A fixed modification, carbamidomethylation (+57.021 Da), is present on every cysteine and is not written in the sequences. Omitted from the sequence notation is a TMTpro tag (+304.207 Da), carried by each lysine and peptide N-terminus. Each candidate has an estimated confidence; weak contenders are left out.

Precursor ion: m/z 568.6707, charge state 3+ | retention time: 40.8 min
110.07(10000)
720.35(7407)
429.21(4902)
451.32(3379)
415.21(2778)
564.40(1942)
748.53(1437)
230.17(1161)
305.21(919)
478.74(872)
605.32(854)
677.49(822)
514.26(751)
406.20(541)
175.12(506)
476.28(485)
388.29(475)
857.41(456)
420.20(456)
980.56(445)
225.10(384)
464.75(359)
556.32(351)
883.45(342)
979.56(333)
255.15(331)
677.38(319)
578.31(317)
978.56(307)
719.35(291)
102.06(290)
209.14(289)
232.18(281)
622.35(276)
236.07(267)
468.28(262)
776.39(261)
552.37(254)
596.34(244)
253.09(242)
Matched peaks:
451.32	y1
564.40	y2
677.49	y3
748.53	y4
476.28	b2
605.32	b3
720.35	b4
857.41	b5
429.21	b5^2
478.74	b6^2
514.26	b7^2
420.20	b5-H2O^2
225.10	internal DH-CO
253.09	internal DH
102.06	imm E
110.07	imm H
305.21	intact tag
Rank 1: GNEDHVAIIK
Reliability: firm, 99%
Calculated monoisotopic mass: 1702.9863 Da
Mass error: +2.3 ppm
Explained intensity: 76%
Order not shown by the fragments: G1-N2

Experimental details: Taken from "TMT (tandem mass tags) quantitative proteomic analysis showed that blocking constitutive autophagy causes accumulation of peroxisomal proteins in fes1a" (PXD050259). Sample species: Arabidopsis thaliana. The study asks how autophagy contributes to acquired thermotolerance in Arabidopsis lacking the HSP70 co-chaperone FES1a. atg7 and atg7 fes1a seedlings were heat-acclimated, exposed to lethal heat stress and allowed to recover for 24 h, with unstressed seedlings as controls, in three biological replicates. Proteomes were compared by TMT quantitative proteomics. Sample conditions: material: seedlings; medium: MS solid medium. enzyme=trypsin. Setup: Q Exactive HF, HCD.